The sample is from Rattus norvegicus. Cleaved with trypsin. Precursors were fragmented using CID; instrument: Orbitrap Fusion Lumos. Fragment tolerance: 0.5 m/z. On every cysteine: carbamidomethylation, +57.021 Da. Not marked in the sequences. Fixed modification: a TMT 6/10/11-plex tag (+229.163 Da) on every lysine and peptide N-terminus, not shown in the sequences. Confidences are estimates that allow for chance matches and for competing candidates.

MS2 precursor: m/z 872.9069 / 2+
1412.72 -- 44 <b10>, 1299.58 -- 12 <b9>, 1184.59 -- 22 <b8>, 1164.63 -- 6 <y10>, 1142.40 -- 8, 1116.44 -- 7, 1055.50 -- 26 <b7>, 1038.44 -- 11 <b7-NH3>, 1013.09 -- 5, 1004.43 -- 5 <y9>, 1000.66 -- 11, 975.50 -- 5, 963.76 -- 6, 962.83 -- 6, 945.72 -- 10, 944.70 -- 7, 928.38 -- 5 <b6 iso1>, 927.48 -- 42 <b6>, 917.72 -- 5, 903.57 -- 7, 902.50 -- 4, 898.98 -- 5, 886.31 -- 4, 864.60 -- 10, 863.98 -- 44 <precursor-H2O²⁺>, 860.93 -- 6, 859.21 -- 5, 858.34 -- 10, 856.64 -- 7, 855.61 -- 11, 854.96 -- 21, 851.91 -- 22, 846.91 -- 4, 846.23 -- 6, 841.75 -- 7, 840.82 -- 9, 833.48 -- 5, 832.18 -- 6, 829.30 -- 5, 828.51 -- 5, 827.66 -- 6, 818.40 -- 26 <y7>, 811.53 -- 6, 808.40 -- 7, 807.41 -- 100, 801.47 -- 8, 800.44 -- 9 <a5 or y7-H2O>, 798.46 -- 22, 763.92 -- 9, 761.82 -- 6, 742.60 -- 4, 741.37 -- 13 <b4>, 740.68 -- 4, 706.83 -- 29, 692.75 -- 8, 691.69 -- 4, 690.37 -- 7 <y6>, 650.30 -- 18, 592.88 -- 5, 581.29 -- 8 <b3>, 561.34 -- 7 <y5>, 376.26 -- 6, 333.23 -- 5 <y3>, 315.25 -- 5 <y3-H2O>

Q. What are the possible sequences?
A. M(+15.99)GFCSVQEDINSL (prob. 0.99)

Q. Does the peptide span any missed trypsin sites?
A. Missed cleavages: none.

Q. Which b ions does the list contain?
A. b3, b4, b6, b7, b8, b9 and b10.

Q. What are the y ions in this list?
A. y3, y5, y6, y7, y9 and y10.

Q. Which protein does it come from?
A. Hydroxymethylglutaryl-CoA synthase, mitochondrial (Hmgcs2, P22791), residues 93 to 105.